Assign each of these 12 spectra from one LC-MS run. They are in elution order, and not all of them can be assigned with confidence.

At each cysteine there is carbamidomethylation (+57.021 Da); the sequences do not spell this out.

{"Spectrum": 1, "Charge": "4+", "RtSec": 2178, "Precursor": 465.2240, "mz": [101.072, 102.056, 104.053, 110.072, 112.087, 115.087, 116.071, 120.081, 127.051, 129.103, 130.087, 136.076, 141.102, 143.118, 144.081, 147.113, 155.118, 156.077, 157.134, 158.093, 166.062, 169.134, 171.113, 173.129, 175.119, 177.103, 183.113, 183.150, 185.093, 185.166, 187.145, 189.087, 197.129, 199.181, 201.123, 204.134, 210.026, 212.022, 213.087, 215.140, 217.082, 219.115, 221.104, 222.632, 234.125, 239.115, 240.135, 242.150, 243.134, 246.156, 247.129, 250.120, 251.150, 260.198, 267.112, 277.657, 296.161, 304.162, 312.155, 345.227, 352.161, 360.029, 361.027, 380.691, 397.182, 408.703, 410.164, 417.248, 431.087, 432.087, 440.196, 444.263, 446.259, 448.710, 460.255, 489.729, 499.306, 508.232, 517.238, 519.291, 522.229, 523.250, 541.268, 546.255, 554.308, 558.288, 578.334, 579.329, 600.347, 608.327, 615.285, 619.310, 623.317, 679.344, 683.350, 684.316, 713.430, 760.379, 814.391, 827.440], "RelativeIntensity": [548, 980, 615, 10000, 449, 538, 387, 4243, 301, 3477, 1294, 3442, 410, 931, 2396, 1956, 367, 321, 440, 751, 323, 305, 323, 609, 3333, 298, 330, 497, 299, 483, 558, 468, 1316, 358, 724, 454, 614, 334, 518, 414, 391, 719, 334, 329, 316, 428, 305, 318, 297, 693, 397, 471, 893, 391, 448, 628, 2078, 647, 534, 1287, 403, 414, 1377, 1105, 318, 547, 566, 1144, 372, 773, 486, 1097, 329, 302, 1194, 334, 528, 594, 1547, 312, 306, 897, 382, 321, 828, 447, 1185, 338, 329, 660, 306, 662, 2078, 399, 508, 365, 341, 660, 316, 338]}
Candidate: (+42.01)-IMDPNIVGSEHYDVAR
Probability: 0.90
Fragment annotation: immonium E at 102.056 | immonium M at 104.053 | immonium H at 110.072 | immonium R-NH3 at 112.087 | immonium Y at 136.076 | y1-NH3 at 158.093 | y1 at 175.119 | y2 at 246.156 | y3 at 345.227 | y6^2+ at 380.691 | y4 at 460.255 | y9-H2O^2+ at 508.232 | y9^2+ at 517.238 | y5 at 623.317 | y6 at 760.379

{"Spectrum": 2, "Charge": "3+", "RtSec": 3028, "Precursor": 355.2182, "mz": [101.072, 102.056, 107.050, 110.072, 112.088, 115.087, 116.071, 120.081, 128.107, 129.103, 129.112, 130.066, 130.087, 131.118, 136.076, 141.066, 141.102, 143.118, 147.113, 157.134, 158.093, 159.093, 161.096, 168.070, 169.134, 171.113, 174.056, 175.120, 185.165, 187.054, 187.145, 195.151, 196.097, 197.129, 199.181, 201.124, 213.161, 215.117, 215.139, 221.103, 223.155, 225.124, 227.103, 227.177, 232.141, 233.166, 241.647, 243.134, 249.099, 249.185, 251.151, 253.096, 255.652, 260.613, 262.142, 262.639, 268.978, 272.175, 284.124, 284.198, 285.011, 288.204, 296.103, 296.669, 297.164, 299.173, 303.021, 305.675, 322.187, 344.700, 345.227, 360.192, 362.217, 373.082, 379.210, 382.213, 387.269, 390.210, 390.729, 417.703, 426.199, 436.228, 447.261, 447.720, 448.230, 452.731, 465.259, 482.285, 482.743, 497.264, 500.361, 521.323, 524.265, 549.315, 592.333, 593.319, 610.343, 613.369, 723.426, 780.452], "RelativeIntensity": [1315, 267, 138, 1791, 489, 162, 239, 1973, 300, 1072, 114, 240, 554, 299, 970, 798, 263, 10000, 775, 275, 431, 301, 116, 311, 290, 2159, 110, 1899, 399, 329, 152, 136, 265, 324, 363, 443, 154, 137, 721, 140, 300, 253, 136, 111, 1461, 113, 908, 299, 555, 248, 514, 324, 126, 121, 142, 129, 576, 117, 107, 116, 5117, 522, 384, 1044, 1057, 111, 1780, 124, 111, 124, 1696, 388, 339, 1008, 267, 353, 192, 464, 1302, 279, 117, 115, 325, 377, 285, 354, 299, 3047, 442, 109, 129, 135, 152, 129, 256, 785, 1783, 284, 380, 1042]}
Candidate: GLLGLQHLGR
Probability: 0.99
Fragment annotation: immonium Q at 101.072 | immonium H at 110.072 | immonium R-NH3 at 112.088 | immonium R at 129.112 | a2 at 143.118 | y1-NH3 at 158.093 | b2 at 171.113 | y1 at 175.120 | internal-LL-CO at 199.181 | y2-NH3 at 215.117 | internal-HL-CO at 223.155 | internal-LL at 227.177 | y2 at 232.141 | y4^2+ at 241.647 | internal-HL at 251.151 | b3 at 284.198 | y5-NH3^2+ at 297.164 | internal-GLQ at 299.173 | y5^2+ at 305.675 | y3 at 345.227 | y6^2+ at 362.217 | internal-LQH at 379.210 | y7-NH3^2+ at 382.213 | y7^2+ at 390.729 | internal-GLQH at 436.228 | y4-NH3 at 465.259 | y4 at 482.285 | y5-NH3 at 593.319 | y5 at 610.343 | y6 at 723.426 | y7 at 780.452

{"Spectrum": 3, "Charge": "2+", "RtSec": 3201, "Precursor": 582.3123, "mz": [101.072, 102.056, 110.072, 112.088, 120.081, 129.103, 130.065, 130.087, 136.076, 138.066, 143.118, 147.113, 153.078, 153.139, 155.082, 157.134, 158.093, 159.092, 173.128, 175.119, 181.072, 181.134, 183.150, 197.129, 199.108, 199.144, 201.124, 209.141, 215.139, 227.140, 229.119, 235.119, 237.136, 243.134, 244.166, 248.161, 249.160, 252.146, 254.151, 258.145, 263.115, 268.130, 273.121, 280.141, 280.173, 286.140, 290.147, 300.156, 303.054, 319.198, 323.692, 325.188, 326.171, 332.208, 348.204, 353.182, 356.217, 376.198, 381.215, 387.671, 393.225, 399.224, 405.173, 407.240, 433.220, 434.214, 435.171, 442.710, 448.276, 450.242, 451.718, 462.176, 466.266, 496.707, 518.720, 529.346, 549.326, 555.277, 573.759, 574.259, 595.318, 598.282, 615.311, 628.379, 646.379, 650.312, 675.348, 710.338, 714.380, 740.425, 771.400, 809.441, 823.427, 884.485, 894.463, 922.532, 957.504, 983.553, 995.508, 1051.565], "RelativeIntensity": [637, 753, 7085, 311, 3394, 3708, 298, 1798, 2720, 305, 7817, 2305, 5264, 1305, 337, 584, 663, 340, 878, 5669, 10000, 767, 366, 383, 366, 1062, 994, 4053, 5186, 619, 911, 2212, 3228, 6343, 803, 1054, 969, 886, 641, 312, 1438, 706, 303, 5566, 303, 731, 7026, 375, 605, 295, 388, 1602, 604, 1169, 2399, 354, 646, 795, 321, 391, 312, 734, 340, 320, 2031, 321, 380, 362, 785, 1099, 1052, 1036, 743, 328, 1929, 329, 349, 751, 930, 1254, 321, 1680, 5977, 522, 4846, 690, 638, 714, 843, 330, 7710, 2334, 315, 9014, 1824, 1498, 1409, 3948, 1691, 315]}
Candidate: (+43.01)-HVLGVPLDDR
Probability: 0.99
Fragment annotation: immonium H at 110.072 | immonium R-NH3 at 112.088 | a1 at 153.078 | y1-NH3 at 158.093 | y1 at 175.119 | b1 at 181.072 | internal-VP at 197.129 | internal-LD-CO at 201.124 | internal-LD at 229.119 | a2 at 252.146 | internal-GVP at 254.151 | y2-NH3 at 273.121 | b2 at 280.141 | y2 at 290.147 | internal-PLD at 326.171 | b3 at 393.225 | y3 at 405.173 | b4 at 450.242 | y5-NH3 at 598.282 | y5 at 615.311 | y6 at 714.380 | y7 at 771.400 | y8 at 884.485 | y9 at 983.553
Likely co-fragmented peptide: IEIYPTSLTK [z=2] - y1 at 147.113 | b2 at 243.134 | y2 at 248.161 | b3 at 356.217 | y4 at 448.276 | y5 at 549.326 | y6 at 646.379 | y7 at 809.441 | y8 at 922.532 | y9 at 1051.565

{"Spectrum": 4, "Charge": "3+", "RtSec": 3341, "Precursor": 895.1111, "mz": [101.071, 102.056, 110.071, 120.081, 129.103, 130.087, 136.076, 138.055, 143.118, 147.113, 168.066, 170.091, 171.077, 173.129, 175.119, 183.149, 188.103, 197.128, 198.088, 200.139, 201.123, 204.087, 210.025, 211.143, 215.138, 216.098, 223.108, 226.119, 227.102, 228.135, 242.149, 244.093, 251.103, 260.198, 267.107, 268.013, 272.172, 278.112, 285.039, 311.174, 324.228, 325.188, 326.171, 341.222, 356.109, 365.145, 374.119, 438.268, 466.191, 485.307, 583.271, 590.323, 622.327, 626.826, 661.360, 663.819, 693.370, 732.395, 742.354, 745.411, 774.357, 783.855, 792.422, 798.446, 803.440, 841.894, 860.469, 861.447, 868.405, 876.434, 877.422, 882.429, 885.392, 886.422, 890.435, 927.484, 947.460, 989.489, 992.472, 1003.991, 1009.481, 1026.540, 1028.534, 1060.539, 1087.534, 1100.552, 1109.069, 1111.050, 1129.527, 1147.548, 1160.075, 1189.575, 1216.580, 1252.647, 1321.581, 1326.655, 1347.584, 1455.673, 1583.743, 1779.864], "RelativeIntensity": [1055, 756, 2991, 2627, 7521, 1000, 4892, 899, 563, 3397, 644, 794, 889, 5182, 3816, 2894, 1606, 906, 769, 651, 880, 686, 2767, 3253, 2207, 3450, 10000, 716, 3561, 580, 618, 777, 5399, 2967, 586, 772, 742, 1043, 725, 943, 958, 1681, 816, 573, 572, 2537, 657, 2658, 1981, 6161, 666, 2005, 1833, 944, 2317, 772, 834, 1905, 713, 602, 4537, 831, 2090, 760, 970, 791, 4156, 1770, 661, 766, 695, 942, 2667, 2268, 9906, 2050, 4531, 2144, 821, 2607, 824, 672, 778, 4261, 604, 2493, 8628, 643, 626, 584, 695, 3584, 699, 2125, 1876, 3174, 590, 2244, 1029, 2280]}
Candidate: SYNTPLLNPVQEHEAEGAAAGGTSIR picked at isotope +1
Probability: 0.90
Fragment annotation: immonium Q at 101.071 | immonium E at 102.056 | immonium H at 110.071 | immonium Y at 136.076 | internal-SI-CO at 173.129 | y1 at 175.119 | internal-PL-CO at 183.149 | internal-NT-CO at 188.103 | internal-PV at 197.128 | internal-NT-H2O at 198.088 | internal-LN-CO at 200.139 | internal-SI at 201.123 | internal-PL at 211.143 | internal-NT at 216.098 | a2 at 223.108 | internal-LN at 228.135 | b2 at 251.103 | internal-EH at 267.107 | internal-YN at 278.112 | internal-NPV at 311.174 | internal-PLL at 324.228 | internal-LNP at 325.188 | b3 at 365.145 | internal-PLLN at 438.268 | b4 at 466.191 | y6 at 590.323 | y7 at 661.360 | y14^2+ at 663.819 | y8 at 732.395 | y16-NH3^2+ at 783.855 | y9 at 803.440 | y17^2+ at 841.894 | y10 at 860.469 | b8-NH3 at 886.422 | y18^2+ at 890.435 | y19^2+ at 947.460 | y11 at 989.489 | y20^2+ at 1003.991 | y12 at 1060.539 | y22-NH3^2+ at 1100.552 | y22^2+ at 1109.069 | y13 at 1189.575 | y14 at 1326.655 | y15 at 1455.673 | y16 at 1583.743 | y18 at 1779.864

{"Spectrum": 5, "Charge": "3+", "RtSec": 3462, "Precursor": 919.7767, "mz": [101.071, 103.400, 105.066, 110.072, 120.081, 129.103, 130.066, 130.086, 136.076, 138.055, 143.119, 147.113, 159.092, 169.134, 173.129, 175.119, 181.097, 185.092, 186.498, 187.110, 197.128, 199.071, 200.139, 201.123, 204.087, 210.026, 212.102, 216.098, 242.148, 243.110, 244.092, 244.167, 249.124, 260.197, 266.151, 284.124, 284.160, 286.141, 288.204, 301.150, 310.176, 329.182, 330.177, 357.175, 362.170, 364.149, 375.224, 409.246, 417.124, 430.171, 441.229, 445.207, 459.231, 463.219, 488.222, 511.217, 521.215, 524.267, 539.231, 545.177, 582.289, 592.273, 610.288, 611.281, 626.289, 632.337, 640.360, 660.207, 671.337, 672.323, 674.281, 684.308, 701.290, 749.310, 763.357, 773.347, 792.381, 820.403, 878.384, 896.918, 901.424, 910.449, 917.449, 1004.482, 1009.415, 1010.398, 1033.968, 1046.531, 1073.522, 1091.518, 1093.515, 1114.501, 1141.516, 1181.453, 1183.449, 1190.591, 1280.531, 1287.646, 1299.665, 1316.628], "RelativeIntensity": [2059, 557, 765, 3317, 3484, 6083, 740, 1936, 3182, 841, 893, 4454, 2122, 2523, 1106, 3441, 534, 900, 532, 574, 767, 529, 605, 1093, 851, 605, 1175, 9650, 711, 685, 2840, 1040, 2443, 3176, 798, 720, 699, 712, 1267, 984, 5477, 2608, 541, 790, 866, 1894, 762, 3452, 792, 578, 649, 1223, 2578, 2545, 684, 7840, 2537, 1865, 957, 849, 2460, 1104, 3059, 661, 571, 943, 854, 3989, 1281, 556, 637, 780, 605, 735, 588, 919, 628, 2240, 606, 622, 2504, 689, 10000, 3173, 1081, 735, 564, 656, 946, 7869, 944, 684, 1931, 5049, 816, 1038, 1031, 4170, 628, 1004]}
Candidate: SQLPTLEQDGGTQNPVSSPGMSQELR picked at isotope +1
Probability: 0.80
Fragment annotation: immonium Q at 101.071 | y1 at 175.119 | b2-NH3 at 199.071 | b2 at 216.098 | internal-PVS-H2O at 266.151 | internal-PVS at 284.160 | y2 at 288.204 | b3 at 329.182 | y8^2+ at 459.231 | y5 at 632.337 | b6 at 640.360 | y7 at 820.403 | y8 at 917.449 | y9 at 1004.482 | y10-H2O at 1073.522 | y10 at 1091.518 | y11 at 1190.591 | y12 at 1287.646

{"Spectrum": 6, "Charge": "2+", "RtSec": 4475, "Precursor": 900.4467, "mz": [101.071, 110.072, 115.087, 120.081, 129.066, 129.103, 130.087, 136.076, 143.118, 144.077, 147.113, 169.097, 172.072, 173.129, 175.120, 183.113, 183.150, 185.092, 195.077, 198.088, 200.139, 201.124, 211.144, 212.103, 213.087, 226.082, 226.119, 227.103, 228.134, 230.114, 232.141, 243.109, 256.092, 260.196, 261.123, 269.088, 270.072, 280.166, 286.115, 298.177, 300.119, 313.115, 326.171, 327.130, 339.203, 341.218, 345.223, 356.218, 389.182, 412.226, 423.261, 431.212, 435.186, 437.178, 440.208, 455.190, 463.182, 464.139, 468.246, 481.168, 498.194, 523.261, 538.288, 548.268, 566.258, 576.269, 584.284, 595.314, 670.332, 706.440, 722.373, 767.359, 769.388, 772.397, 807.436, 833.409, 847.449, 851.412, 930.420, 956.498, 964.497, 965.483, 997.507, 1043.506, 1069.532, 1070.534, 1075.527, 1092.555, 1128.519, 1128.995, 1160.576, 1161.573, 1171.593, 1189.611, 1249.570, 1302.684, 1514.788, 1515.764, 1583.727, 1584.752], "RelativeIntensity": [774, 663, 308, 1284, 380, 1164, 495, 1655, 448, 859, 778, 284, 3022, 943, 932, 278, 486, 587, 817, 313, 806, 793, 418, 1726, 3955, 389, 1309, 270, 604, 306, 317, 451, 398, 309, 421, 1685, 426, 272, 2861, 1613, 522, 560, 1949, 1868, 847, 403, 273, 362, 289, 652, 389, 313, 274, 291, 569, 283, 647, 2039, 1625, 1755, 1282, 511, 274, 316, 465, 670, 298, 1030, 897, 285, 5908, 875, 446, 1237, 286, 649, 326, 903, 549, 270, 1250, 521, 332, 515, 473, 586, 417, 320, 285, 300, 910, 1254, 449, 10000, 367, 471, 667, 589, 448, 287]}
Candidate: (+43.01)-QNPDIPQLEPSDYLK
Probability: 0.99
Fragment annotation: immonium Q at 101.071 | y1-H2O at 129.103 | y1-NH3 at 130.087 | immonium Y at 136.076 | a1 at 144.077 | y1 at 147.113 | b1 at 172.072 | internal-IP-CO at 183.150 | internal-PS at 185.092 | internal-IP at 211.144 | internal-NP at 212.103 | internal-PD at 213.087 | internal-PQ at 226.119 | internal-EP at 227.103 | y2 at 260.196 | b2-NH3 at 269.088 | b2 at 286.115 | internal-PSD at 300.119 | internal-PDI at 326.171 | internal-NPD at 327.130 | internal-IPQ at 339.203 | y3 at 423.261 | internal-PSDY at 463.182 | internal-PQLE at 468.246 | b4-NH3 at 481.168 | b4 at 498.194 | y4 at 538.288 | internal-PSDYL at 576.269 | y10^2+ at 595.314 | y6 at 722.373 | y7-H2O at 833.409 | y7 at 851.412 | y8 at 964.497 | y9-NH3 at 1075.527 | y9 at 1092.555 | y10-H2O at 1171.593 | y10 at 1189.611 | y11 at 1302.684 | y13 at 1514.788

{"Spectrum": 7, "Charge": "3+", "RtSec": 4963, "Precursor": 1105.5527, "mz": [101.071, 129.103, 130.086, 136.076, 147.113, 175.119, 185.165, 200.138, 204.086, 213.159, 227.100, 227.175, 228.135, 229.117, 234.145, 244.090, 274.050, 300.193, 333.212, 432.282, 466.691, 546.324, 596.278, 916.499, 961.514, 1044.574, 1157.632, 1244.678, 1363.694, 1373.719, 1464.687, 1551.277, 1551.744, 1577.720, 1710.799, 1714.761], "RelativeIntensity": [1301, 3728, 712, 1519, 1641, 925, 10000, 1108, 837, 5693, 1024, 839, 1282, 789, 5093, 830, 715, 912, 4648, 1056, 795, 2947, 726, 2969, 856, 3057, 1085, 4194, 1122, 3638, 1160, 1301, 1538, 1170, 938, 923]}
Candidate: LVSSSNAMENASHQASVQVESLQEQLNVVSK picked at isotope +1
Probability: 0.80
Fragment annotation: immonium Q at 101.071 | y1-H2O at 129.103 | y1-NH3 at 130.086 | y1 at 147.113 | a2 at 185.165 | internal-VQ-CO at 200.138 | b2 at 213.159 | internal-VQ at 228.135 | internal-VE at 229.117 | y2 at 234.145 | internal-EN at 244.090 | b3 at 300.193 | y3 at 333.212 | y4 at 432.282 | y5 at 546.324 | y8 at 916.499 | y9 at 1044.574 | y10 at 1157.632 | y11 at 1244.678 | y25^2+ at 1363.694 | y12 at 1373.719

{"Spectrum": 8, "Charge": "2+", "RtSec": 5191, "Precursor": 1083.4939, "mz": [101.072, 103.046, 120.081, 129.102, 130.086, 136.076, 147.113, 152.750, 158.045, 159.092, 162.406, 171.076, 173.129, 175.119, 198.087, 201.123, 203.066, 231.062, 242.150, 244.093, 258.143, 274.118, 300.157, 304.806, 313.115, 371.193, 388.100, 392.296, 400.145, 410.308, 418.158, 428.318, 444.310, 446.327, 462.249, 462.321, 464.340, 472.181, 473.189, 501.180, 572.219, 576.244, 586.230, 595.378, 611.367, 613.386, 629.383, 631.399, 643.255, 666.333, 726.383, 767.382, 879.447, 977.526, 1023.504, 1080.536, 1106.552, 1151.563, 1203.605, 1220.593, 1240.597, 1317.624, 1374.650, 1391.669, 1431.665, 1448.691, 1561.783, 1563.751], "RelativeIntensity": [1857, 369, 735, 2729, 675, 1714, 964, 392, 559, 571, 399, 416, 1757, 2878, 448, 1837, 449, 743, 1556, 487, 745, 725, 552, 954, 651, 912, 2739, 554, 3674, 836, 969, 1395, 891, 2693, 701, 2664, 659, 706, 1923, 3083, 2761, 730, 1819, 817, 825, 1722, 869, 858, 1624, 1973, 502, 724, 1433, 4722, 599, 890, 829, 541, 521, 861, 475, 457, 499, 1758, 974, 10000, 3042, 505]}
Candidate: DSQSWIGGNNEPLTGFTWR picked at isotope +1
Probability: 0.90
Fragment annotation: immonium Q at 101.072 | immonium F at 120.081 | immonium W at 159.092 | y1 at 175.119 | b2 at 203.066 | internal-NE at 244.093 | internal-SW at 274.118 | b3-H2O at 313.115 | b4-H2O at 400.145 | b4 at 418.158 | y3 at 462.249 | b5-H2O at 586.230 | y5 at 666.333 | y6 at 767.382 | y8 at 977.526 | y9 at 1106.552 | y10 at 1220.593 | y11-NH3 at 1317.624 | y12-NH3 at 1374.650 | y12 at 1391.669 | y13-NH3 at 1431.665 | y13 at 1448.691 | y14 at 1561.783

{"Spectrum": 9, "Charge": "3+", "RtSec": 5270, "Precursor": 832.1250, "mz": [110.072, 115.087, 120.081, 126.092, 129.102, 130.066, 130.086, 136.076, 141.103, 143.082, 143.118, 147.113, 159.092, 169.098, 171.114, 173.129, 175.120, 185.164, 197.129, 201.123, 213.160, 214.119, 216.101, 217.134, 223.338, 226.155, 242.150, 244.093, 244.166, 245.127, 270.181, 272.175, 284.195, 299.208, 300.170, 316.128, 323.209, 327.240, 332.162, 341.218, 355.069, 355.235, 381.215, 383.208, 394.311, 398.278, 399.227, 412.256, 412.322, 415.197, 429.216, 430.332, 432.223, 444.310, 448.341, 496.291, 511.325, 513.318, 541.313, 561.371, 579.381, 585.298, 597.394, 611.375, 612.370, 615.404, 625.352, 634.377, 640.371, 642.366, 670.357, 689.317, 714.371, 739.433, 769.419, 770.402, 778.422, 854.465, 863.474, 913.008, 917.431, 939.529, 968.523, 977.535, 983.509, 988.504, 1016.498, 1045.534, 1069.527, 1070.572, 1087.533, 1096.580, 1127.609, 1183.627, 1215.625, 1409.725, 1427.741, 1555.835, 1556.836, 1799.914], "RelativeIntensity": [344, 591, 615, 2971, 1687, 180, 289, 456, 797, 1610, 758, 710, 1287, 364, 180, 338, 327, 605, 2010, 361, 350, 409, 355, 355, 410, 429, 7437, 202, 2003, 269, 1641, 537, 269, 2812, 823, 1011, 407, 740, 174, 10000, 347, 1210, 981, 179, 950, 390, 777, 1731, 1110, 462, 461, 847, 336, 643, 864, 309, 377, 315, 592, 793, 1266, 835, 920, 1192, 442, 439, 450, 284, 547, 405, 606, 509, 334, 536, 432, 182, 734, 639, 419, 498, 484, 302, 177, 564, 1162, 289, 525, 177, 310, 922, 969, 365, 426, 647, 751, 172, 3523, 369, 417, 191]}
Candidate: AAVLWEVK(+42.01)KPFSIEDVEVAPPK
Probability: 0.99
Fragment annotation: a2 at 115.087 | immonium F at 120.081 | immonium K(ac)-NH3 at 126.092 | y1-H2O at 129.102 | y1-NH3 at 130.086 | internal-AP-CO at 141.103 | b2 at 143.082 | immonium K(ac) at 143.118 | y1 at 147.113 | immonium W at 159.092 | internal-AP at 169.098 | y3^2+ at 171.114 | internal-SI-CO at 173.129 | internal-VL-CO at 185.164 | internal-SI at 201.123 | internal-VL at 213.160 | internal-PF-CO at 217.134 | y2-H2O at 226.155 | b3 at 242.150 | y2 at 244.166 | internal-PF at 245.127 | internal-VK(+42.01) at 270.181 | internal-LW-CO at 272.175 | internal-AVL at 284.195 | internal-K(+42.01)K at 299.208 | internal-LW at 300.170 | internal-WE at 316.128 | y3-H2O at 323.209 | a4 at 327.240 | internal-PFS at 332.162 | y3 at 341.218 | b4 at 355.235 | internal-EVK(+42.01)-H2O at 381.215 | internal-VK(+42.01)K at 398.278 | internal-EVK(+42.01) at 399.227 | y4 at 412.256 | internal-WEV at 415.197 | internal-LWE at 429.216 | y5 at 511.325 | a5 at 513.318 | b5 at 541.313 | y6 at 640.371 | b6 at 670.357 | internal-PFSIED at 689.317 | y13^2+ at 714.371 | y7 at 739.433 | b7 at 769.419 | y14^2+ at 778.422 | y8 at 854.465 | y15^2+ at 863.474 | y16^2+ at 913.008 | b8 at 939.529 | y17-H2O^2+ at 968.523 | y17^2+ at 977.535 | y9 at 983.509 | y18^2+ at 1070.572 | y10 at 1096.580 | y11 at 1183.627 | y13-H2O at 1409.725 | y13 at 1427.741 | y14 at 1555.835 | y14 13C at 1556.836

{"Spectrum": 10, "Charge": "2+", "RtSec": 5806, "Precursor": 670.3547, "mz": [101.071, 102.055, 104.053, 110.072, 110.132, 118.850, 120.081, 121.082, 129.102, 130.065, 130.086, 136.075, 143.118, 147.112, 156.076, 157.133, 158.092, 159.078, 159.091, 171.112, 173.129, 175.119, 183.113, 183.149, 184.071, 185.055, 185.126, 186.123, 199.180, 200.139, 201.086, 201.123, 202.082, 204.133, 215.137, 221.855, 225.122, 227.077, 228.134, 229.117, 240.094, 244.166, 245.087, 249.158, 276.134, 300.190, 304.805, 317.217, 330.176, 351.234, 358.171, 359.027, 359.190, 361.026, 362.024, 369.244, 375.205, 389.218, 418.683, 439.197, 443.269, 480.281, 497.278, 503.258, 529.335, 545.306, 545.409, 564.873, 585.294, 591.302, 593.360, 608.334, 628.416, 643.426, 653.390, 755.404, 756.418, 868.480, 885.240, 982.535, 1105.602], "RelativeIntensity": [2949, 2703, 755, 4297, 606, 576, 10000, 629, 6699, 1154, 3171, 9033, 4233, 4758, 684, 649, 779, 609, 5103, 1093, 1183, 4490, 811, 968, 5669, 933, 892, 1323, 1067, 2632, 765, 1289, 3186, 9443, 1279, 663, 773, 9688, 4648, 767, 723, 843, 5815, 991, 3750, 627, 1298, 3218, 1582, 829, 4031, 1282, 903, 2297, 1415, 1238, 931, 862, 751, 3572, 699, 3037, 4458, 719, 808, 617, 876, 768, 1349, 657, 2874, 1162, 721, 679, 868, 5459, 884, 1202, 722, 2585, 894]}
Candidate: (+43.01)-SNLNIFQYIGK
Probability: 0.99
Fragment annotation: immonium Q at 101.071 | immonium F at 120.081 | immonium F 13C at 121.082 | y1-H2O at 129.102 | y1-NH3 at 130.086 | immonium Y at 136.075 | internal-IG-CO at 143.118 | y1 at 147.112 | internal-IG at 171.112 | y2-H2O at 186.123 | internal-NL-CO at 200.139 | y2 at 204.133 | b2-H2O at 227.077 | internal-NL at 228.134 | b2 at 245.087 | internal-FQ at 276.134 | y3-NH3 at 300.190 | y3 at 317.217 | a3 at 330.176 | b3 at 358.171 | internal-IFQ at 389.218 | internal-FQY at 439.197 | y4 at 480.281 | internal-NIFQ at 503.258 | b5 at 585.294 | y5-NH3 at 591.302 | y5 at 608.334 | y6 at 755.404 | y7 at 868.480 | y8 at 982.535

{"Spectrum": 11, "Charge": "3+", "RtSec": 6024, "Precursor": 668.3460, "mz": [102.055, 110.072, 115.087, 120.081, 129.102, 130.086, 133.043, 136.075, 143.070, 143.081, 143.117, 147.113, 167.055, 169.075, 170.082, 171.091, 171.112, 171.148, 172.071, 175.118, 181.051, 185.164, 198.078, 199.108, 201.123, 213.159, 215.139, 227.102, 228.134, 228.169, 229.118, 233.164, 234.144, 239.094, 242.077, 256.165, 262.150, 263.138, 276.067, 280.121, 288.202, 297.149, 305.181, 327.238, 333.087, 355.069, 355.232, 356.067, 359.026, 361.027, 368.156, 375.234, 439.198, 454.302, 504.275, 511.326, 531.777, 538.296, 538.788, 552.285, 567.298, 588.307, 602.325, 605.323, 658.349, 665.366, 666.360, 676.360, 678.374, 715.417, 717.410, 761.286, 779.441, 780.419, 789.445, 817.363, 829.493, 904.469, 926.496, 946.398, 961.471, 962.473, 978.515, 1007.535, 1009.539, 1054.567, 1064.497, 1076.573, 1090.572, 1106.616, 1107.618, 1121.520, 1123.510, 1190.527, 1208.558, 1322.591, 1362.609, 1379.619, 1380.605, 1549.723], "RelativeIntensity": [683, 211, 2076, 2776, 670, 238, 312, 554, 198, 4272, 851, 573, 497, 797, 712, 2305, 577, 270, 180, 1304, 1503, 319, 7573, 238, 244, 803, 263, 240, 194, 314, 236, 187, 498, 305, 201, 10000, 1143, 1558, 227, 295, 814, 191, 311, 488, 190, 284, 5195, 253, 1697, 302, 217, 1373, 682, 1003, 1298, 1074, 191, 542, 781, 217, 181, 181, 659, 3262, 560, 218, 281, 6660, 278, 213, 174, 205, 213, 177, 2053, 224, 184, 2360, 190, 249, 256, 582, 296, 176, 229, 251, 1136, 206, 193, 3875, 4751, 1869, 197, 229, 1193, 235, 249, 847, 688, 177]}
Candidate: (+43.01)-VLVVGLGNSGCDIATELSR
Probability: 0.99
Fragment annotation: immonium E at 102.055 | a1 at 115.087 | immonium C(cam) at 133.043 | b1 at 143.081 | internal-GL-CO at 143.117 | internal-GL at 171.112 | internal-GN at 172.071 | y1 at 175.118 | internal-LV-CO at 185.164 | internal-LS at 201.123 | internal-LV at 213.159 | internal-GLG at 228.134 | a2 at 228.169 | internal-DI at 229.118 | b2 at 256.165 | y2 at 262.150 | a3 at 327.238 | internal-GCD at 333.087 | b3 at 355.232 | y3 at 375.234 | b4 at 454.302 | y4 at 504.275 | b5 at 511.326 | y5 at 605.323 | y6-H2O at 658.349 | y6 at 676.360 | y7 at 789.445 | y8 at 904.469 | y9 at 1064.497 | y10 at 1121.520 | y11 at 1208.558 | y12 at 1322.591 | y13 at 1379.619 | y15 at 1549.723

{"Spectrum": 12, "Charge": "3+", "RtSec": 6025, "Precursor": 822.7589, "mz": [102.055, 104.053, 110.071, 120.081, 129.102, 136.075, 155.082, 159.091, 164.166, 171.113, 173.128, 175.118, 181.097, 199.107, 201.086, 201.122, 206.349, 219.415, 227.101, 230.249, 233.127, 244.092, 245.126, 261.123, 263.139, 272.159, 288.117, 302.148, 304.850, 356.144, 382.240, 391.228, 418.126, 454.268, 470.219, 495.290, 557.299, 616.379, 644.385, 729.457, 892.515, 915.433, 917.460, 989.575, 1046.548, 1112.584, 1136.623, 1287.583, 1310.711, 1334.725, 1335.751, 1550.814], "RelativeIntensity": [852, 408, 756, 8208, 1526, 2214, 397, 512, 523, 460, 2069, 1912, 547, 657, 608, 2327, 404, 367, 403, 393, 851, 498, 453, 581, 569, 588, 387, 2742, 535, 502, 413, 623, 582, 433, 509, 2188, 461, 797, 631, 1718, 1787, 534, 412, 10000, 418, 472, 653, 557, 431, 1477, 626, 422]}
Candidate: SLAESLDQAESPTFPYLNTLLR picked at isotope +1
Probability: 0.90
Fragment annotation: immonium E at 102.055 | immonium F at 120.081 | immonium Y at 136.075 | internal-PT-CO at 171.113 | a2 at 173.128 | y1 at 175.118 | internal-PT-H2O at 181.097 | internal-PT at 199.107 | internal-AE at 201.086 | b2 at 201.122 | internal-PY-CO at 233.127 | internal-DQ at 244.092 | internal-FP at 245.126 | internal-PY at 261.123 | b3 at 272.159 | internal-AES at 288.117 | b5-H2O at 470.219 | y8^2+ at 495.290 | y5 at 616.379 | y6 at 729.457 | y7 at 892.515 | b9 at 915.433 | y8 at 989.575 | y11 at 1334.725 | y13 at 1550.814

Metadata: Sample organism: Homo sapiens. The sample: material: liver tissue; method: LC-MS/MS, Q Exactive HF. Digested with trypsin. Spectra were acquired by HCD fragmentation.